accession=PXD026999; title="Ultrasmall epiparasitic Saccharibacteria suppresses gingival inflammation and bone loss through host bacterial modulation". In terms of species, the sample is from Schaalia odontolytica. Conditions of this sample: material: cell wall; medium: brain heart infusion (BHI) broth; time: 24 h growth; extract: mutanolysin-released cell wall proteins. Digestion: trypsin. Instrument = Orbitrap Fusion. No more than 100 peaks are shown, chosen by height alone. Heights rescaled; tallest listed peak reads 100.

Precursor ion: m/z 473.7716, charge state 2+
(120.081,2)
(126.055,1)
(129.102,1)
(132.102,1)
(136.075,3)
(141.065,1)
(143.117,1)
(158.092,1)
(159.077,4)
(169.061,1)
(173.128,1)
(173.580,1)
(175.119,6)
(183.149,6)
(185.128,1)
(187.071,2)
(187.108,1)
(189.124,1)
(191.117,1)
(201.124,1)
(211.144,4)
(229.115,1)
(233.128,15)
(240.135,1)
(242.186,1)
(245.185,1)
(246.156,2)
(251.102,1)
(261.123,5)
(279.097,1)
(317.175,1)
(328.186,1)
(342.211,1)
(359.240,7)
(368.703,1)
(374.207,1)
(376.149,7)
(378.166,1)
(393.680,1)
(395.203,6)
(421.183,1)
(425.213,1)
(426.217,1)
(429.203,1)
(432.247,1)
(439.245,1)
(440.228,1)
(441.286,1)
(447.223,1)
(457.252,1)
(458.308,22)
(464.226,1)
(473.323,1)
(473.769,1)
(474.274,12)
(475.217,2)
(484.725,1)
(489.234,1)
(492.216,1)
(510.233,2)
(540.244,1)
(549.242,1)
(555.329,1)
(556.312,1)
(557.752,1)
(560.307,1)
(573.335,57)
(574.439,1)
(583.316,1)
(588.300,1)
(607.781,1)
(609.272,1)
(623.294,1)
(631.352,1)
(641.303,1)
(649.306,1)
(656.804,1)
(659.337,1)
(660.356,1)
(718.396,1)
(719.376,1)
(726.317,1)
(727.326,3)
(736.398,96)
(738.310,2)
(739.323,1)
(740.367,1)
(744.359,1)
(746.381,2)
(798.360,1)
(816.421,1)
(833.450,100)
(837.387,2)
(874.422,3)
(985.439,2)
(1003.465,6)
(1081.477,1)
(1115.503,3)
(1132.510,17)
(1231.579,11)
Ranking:
1. LPYDVLAR (firm, 99%)
Share of listed intensity explained: 75%
Bond coverage: 7 of 7
Observed mass: 945.529 Da
What each peak is: imm Y at 136.075, y1-NH3 at 158.092, y1 at 175.119, a2 at 183.149, int LA at 185.128, b2 at 211.144, int PY-CO at 233.128, y2 at 246.156, int YD-CO at 251.102, int PY at 261.123, int YD at 279.097, int DVL at 328.186, y3-NH3 at 342.211, y3 at 359.240, y6^2+ at 368.703, b3 at 374.207, int PYD at 376.149, int YDV at 378.166, y4-NH3 at 441.286, y4 at 458.308, parent^2+ at 473.769, int PYDV at 475.217, b4 at 489.234, y5-H2O at 555.329, y5-NH3 at 556.312, a5 at 560.307, y5 at 573.335, b5 at 588.300, int PYDVLA at 659.337, y6-NH3 at 719.376, y6 at 736.398, y7-NH3 at 816.421, y7 at 833.450